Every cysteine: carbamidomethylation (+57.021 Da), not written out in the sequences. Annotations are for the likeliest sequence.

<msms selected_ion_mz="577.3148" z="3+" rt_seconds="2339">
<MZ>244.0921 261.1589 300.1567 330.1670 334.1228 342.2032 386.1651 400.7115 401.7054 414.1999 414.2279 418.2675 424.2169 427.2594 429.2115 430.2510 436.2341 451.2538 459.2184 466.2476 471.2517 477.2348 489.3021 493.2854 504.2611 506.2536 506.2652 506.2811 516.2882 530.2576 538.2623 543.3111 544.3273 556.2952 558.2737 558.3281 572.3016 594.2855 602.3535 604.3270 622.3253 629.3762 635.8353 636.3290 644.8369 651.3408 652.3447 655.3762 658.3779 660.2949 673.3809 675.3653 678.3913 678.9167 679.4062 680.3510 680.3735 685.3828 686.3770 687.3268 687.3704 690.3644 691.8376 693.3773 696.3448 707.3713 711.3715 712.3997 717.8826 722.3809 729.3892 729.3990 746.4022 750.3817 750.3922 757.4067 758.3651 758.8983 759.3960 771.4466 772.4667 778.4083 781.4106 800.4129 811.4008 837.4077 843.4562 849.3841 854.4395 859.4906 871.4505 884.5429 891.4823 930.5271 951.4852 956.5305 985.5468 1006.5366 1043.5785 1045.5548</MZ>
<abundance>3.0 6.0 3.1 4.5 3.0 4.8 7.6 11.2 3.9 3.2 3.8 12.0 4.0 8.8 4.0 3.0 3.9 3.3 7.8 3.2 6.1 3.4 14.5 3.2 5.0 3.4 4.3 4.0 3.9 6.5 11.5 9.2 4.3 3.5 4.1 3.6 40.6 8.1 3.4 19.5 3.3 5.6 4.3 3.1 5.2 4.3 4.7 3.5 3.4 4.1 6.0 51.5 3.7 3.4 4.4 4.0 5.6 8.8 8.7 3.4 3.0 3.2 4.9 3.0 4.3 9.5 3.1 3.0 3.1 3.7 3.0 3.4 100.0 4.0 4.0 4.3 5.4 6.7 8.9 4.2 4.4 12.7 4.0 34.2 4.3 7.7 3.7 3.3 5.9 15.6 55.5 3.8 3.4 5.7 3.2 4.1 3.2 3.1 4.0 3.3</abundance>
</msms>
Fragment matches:
y4	418.27
y5	489.30
y6	604.33
y7	675.37
y8	746.40
y9	859.49
y9++	430.25
y10	930.53
y11	1045.55
b4	459.22
b5	572.30
b6	685.38
b7	800.41
b7++	400.71
b8	871.45
b8++	436.23
y8-NH3	729.39
b8-NH3	854.44
a8	843.46
int. DAG	244.09
int. IDA	300.16
int. SEL	330.17
int. LID	342.20
Rank 1: NKSELIDAIAADAGITK (prob. 99%)
Mods: none | Formula: C74H128N20O27 | Calculated monoisotopic mass: 1728.9258 Da | Precursor mass error: -1.9 ppm | Intensity explained: 53% | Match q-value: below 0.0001 | From protein: DNA-binding protein HU-beta (hupB, A0A1G5JGU9) | Position in protein: 2-18 | Order not fixed by the main ion series: N1-E4, G14-K17

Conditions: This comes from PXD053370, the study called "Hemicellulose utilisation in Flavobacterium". Sample source (organism): Flavobacterium sp. F52. Cultures harvested at mid-late growth, lysed by boiling in LDS buffer, single SDS-PAGE gel band excised, reduced/alkylated, trypsin digested; nanoLC-ESI-MS/MS on Orbitrap Fusion, 60 min gradient, 25 cm column; MaxQuant LFQ. Protein cleavage by trypsin. Spectrometer: Orbitrap Fusion.